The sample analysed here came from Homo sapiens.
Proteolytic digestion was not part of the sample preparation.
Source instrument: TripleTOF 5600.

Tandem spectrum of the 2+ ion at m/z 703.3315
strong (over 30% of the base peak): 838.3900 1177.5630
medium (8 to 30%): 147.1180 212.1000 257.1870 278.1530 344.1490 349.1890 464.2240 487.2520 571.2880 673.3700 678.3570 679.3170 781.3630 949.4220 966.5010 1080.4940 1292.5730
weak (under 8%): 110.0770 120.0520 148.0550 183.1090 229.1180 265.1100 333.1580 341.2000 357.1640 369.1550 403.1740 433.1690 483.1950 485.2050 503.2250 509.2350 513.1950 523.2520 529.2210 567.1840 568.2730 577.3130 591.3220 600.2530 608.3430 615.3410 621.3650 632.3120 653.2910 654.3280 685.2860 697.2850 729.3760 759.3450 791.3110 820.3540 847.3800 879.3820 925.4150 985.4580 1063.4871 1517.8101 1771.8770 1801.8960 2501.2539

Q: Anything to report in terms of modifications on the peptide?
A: No, none to report.

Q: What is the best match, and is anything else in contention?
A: IDPNQGCTLDAMK
How sure: 0.99

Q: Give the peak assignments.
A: y1+ = 147.1180; b2+ = 229.1180; y2+ = 278.1530; y3+ = 349.1890; y4+ = 464.2240; b5+ = 568.2730; y5+ = 577.3130; y6+ = 678.3570; y7+ = 781.3630; y8-H2O+ = 820.3540; y8+ = 838.3900; b9-NH3+ = 925.4150; y9-NH3+ = 949.4220; y10-NH3+ = 1063.4871; y10+ = 1080.4940; y11+ = 1177.5630; y12+ = 1292.5730

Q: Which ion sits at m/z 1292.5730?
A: m/z 1292.5730: y12+, the last 12 residues (DPNQGCTLDAMK), charge 1+.

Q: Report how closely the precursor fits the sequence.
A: +7.6 ppm, based on a calculated m/z of 703.3261.

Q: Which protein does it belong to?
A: Collagen alpha-1(II) chain (COL2A1, P02458), residues 1300 to 1312.

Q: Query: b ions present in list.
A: b2 and b5.